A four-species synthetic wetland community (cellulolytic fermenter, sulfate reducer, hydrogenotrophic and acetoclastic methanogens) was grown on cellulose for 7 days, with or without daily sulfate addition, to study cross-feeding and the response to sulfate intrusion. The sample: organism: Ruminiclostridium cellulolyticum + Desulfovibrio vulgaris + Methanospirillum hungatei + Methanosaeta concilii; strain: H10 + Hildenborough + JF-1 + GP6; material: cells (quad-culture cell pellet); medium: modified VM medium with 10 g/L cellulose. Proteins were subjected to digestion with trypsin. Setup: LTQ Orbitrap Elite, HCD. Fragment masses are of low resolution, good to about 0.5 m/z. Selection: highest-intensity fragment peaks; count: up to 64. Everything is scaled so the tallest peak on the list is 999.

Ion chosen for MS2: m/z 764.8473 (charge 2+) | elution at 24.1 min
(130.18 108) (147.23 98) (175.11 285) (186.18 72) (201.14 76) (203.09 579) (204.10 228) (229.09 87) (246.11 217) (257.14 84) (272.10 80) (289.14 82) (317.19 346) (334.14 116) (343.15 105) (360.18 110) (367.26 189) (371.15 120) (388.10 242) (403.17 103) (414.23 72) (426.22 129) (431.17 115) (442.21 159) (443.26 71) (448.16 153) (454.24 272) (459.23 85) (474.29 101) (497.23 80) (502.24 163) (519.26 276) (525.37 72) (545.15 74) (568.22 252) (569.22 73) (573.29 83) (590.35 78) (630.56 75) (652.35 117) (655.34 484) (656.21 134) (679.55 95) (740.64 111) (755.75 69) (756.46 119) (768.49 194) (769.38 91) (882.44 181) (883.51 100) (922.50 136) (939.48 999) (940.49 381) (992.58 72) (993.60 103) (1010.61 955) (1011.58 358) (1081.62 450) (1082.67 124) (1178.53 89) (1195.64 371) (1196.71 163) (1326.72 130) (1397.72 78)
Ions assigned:
ion	m/z
y_9	939.48
y_10	1010.61
b_2	203.09
y_6	655.34
y_11	1081.62
y_9 iso1	940.49
y_12	1195.64
y_10 iso1	1011.58
a_2	175.11
b_5	519.26
y_4	454.24
y_5	568.22
y_7	768.49
y_3	367.26
y_8	882.44
y_12 iso1	1196.71
b_5-17	502.24
y_8^2+	442.21
b_4	448.16
y_9-17	922.50
y_6 iso1	656.21
y_13	1326.72
y_11 iso1	1082.67
b_3	334.14
b_4-17	431.17
y_1-17	130.18
y_8 iso1	883.51
y_1	147.23
y_7 iso1	769.38
y_12-17	1178.53
b_6-17	573.29
b_6	590.35
y_14	1397.72
y_5 iso1	569.22
y_10-18	992.58
y_2-18	186.18
prec-18^2+	755.75
Rank 1: MAMNAAGNLSNSYGK
Reliability: 0.99
Other contenders: none
Mods: none
Molecular formula: C62H101N19O22S2
Calculated mass: 1527.6810 Da
Precursor error: -0.6 ppm
Matched intensity: 73%
Source protein: Flagellin (DVU_2444, Q729A8)
Organism: Nitratidesulfovibrio vulgaris
Precursor neutral mass: 1527.680 Da